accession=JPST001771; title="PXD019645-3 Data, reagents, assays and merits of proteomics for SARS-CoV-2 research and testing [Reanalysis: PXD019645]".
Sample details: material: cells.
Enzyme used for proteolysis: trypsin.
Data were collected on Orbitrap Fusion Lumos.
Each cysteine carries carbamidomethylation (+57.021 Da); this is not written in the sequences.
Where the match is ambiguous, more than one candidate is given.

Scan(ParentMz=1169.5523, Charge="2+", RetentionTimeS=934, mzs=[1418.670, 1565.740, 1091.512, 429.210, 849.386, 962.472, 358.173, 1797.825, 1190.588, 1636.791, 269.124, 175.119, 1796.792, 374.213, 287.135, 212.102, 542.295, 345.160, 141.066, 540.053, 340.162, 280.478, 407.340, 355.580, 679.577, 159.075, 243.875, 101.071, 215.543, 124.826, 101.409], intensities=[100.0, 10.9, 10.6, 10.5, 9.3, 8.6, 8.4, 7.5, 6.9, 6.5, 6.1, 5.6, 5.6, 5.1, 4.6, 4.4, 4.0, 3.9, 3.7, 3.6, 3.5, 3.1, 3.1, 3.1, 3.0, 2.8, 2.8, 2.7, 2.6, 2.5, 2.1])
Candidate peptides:
  GTQAALCAFPMVELGASMEQAR (99%)
Molecular formula: C98H160N28O32S3 | Calculated monoisotopic mass: 2337.0916 Da | Intensity explained: 85% | Backbone bonds with an ion: 14 of 21
What each peak is: 175.119 y1; 374.213 y3; 849.386 y8; 962.472 y9; 1091.512 y10; 1190.588 y11; 1418.670 y13; 1565.740 y14; 1636.791 y15; 1796.792 y16; 159.075 b2; 287.135 b3; 358.173 b4; 429.210 b5; 542.295 b6; 141.066 b2-H2O; 269.124 b3-H2O; 340.162 b4-H2O; 345.160 internal ALC; 101.071 immonium Q